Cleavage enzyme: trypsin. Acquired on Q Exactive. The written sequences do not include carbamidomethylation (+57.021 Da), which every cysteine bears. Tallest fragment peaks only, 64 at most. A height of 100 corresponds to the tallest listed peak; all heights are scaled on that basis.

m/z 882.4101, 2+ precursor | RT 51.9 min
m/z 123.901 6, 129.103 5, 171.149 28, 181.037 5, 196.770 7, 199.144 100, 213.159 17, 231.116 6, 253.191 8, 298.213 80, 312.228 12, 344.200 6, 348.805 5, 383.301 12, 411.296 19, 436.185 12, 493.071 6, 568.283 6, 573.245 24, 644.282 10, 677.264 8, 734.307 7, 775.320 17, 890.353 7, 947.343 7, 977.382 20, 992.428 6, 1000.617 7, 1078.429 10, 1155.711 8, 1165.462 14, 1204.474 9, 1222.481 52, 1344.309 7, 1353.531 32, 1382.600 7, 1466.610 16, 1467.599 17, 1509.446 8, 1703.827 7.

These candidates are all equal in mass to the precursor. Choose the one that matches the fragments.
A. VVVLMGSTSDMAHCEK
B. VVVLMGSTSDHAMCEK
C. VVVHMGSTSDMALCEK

A fits best. The number of matched b and y ions is 15 for A, 13 for B and 4 for C.

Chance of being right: 99%
Fragment ions:
m/z 129.103: y1-H2O
m/z 171.149: a2
m/z 199.144: b2
m/z 213.159: VL internal
m/z 298.213: b3
m/z 312.228: VVL internal
m/z 344.200: VLM internal
m/z 383.301: a4
m/z 411.296: b4
m/z 436.185: y3
m/z 573.245: y4
m/z 644.282: y5
m/z 677.264: y12(2+)
m/z 775.320: y6
m/z 890.353: y7
m/z 977.382: y8
m/z 1078.429: y9
m/z 1165.462: y10
m/z 1204.474: y11-H2O
m/z 1222.481: y11
m/z 1353.531: y12
m/z 1466.610: y13